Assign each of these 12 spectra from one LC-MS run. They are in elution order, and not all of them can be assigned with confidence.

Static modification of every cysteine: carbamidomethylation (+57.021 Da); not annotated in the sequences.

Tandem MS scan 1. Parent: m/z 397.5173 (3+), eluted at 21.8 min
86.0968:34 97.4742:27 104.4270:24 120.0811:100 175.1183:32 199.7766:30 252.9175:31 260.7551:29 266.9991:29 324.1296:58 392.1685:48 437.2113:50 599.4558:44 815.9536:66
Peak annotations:
* 175.1183 = y1 +R
* 392.1685 = y3 +GC
* 324.1296 = b3 +DHA
* 437.2113 = b4 +L
* 86.0968 = imm. L/I
* 120.0811 = imm. F
Interpretation: DHALFSQGCR - 80%

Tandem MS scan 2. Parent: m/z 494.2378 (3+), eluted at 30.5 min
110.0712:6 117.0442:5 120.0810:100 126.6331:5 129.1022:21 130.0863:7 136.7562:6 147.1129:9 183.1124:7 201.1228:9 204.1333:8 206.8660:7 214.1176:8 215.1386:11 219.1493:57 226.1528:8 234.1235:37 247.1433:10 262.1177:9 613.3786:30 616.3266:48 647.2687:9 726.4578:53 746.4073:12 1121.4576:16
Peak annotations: none
Interpretation: no peptide assigned

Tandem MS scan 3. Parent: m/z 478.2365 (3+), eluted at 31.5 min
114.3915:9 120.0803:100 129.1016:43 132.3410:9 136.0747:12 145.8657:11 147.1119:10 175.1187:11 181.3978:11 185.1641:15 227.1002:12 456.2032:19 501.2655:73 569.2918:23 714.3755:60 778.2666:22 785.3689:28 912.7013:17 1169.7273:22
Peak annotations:
* 147.1119 = y1 +K
* 501.2655 = y4 +PEQ
* 456.2032 = b4
* 569.2918 = b5 +I
* 785.3689 = b7 +TD
* 129.1016 = y1-H2O
* 227.1002 = int. PE
* 120.0803 = imm. F
Interpretation: KPDDITDFPEQK - 90%
Explained intensity: 61%
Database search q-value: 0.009
Order not fixed by the main ion series: K1-D4, T6-D7, P9-Q11

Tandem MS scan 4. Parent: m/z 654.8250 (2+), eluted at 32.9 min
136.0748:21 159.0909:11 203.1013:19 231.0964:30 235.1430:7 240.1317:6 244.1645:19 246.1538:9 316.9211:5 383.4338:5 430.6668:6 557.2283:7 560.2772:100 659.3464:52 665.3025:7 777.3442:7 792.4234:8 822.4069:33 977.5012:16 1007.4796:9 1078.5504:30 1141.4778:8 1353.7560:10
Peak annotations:
* 244.1645 = y2 +PK
* 792.4234 = y7
* 977.5012 = y9 +GQ
* 1078.5504 = y10 +T
* 231.0964 = b2 +TE
* 203.1013 = a2
Interpretation: TETGQSFSNLPK - 90%
Explained intensity: 29%
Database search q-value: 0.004
Order not fixed by the main ion series: T1-E2, G4-Q5, S6-L10, P11-K12
Looks chimeric with: NAHSATTWSGQYVGGAEAR/3 at m/z 654.97, with y2 246.1538, y6 560.2772, y7 659.3464, y8 822.4069, y10 1007.4796

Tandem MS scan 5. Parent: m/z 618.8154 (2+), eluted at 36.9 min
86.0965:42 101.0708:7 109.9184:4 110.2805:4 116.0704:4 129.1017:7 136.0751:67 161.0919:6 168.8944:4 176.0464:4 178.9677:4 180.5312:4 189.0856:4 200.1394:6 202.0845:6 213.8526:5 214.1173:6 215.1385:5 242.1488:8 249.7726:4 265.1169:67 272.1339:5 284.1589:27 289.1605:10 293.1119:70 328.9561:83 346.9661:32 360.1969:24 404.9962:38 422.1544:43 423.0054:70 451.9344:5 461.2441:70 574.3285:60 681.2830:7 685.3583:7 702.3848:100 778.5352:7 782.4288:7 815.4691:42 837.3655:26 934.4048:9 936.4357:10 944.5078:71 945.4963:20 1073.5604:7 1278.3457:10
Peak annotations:
* 702.3848 = y6
* 815.4691 = y7 +I
* 944.5078 = y8 +E
* 1073.5604 = y9 +E
* 293.1119 = b2 +YE
* 422.1544 = b3 +E
* 934.4048 = b8
* 129.1017 = y1-H2O
* 685.3583 = y6-NH3
* 265.1169 = a2
* 86.0965 = imm. L/I
* 136.0751 = imm. Y
Interpretation: YEEIVENGRK - 80%

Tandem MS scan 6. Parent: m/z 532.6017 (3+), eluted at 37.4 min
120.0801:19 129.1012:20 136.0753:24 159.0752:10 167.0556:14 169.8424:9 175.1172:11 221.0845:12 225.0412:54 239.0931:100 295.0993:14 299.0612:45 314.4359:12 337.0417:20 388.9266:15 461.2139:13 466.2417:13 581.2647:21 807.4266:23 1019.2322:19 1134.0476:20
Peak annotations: none
Interpretation: unassigned

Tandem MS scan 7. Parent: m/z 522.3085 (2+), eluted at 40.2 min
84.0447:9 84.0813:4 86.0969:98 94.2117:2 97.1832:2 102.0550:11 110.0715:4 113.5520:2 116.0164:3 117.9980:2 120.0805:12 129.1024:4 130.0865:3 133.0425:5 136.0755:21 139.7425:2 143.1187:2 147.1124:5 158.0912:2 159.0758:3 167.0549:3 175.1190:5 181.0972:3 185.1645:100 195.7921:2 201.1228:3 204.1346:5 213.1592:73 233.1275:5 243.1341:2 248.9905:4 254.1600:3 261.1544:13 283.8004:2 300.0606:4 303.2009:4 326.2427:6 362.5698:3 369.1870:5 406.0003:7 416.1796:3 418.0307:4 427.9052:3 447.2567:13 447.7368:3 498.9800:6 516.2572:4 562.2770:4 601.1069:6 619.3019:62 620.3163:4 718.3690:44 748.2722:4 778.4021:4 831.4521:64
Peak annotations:
* 147.1124 = y1 +K
* 204.1346 = y2 +G
* 303.2009 = y3 +V
* 447.2567 = y5 +GS
* 562.2770 = y6 +D
* 619.3019 = y7 +G
* 718.3690 = y8 +V
* 831.4521 = y9 +I
* 213.1592 = b2 +LV
* 326.2427 = b3 +I
* 129.1024 = y1-H2O
* 130.0865 = y1-NH3
* 185.1645 = a2
* 84.0813 = imm. K-NH3
* 86.0969 = imm. L/I
Interpretation: LVIVGDGSVGK - 99%
Explained intensity: 72%
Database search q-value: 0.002
Order not fixed by the main ion series: L1-V2, G7-S8

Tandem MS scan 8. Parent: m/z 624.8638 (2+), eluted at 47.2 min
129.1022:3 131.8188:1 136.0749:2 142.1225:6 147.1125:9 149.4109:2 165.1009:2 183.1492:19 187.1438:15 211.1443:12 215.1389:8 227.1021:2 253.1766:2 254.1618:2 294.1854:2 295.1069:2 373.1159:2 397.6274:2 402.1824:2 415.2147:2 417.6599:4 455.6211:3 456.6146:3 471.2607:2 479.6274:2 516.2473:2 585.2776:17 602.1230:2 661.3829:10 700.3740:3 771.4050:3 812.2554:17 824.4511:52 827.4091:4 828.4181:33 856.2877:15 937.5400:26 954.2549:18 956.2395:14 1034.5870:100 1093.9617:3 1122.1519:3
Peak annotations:
* 147.1125 = y1 +K
* 661.3829 = y6
* 824.4511 = y7 +Y
* 937.5400 = y8 +L
* 1034.5870 = y9 +P
* 215.1389 = b2 +IT
* 129.1022 = y1-H2O
* 771.4050 = b7-H2O
* 187.1438 = a2
* 183.1492 = int. PL-CO
* 211.1443 = int. PL
* 136.0749 = imm. Y
Interpretation: ITPLYNSTIVK - 90%
Explained intensity: 60%
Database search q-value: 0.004
From protein: Transmembrane protein (GSPATT00026112001, A0EEP9)
Protein's organism: Paramecium tetraurelia
Order not fixed by the main ion series: I1-T2, N6-V10

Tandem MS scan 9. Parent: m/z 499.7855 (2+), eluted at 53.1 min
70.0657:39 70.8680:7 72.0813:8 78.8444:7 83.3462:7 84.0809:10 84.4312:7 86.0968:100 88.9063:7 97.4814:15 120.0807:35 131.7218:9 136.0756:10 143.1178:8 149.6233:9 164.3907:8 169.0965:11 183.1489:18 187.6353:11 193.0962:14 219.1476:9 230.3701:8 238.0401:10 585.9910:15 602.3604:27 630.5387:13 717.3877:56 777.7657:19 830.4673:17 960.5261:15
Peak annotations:
* 602.3604 = y5
* 717.3877 = y6 +D
* 830.4673 = y7 +L
* 169.0965 = b2 +AP
* 70.0657 = imm. P
* 86.0968 = imm. L/I
Interpretation: APLDSLLNR - 70%

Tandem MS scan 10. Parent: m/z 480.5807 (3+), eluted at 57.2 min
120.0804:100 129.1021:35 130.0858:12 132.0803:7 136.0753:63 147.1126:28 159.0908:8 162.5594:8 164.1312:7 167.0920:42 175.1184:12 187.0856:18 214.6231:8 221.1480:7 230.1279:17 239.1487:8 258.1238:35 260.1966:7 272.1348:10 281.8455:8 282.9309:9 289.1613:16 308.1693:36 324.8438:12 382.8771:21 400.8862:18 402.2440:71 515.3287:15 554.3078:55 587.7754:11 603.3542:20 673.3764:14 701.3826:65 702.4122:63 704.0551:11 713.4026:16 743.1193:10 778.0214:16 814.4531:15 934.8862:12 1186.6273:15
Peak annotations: none
Interpretation: no peptide assigned

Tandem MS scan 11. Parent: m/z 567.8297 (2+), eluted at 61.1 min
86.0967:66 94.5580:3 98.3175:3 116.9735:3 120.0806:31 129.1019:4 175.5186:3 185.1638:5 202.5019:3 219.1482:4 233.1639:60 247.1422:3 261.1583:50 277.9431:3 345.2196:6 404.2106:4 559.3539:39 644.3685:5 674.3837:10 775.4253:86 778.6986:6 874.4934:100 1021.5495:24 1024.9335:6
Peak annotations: none
Interpretation: no peptide assigned

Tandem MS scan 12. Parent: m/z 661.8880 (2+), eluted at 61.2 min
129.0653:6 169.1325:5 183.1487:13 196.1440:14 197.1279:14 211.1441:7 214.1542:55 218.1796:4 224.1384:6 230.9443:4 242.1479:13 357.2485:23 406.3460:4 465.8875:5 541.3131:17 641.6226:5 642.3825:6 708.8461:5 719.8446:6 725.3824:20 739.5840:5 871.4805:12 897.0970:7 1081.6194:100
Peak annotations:
* 357.2485 = y3 +PLK
* 642.3825 = y6 +GID
* 871.4805 = y8 +TQ
* 1081.6194 = y10 +PL
* 541.3131 = y10++
* 242.1479 = b2 +QI
* 224.1384 = b2-H2O
* 214.1542 = a2
* 183.1487 = int. IP-CO
* 211.1441 = int. IP
Interpretation: QIPLTQGIDPLK - 85%
Explained intensity: 71%
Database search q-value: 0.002
Order not fixed by the main ion series: Q1-I2, P3-L4, T5-Q6, G7-D9, P10-K12

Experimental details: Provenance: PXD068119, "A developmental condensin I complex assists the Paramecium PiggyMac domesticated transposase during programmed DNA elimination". Sample origin: Paramecium tetraurelia. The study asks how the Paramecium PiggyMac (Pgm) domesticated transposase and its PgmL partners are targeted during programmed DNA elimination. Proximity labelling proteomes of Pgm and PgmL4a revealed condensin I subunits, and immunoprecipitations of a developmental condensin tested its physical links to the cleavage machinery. The enzyme used for digestion was trypsin. Instrument of acquisition: timsTOF Pro 2.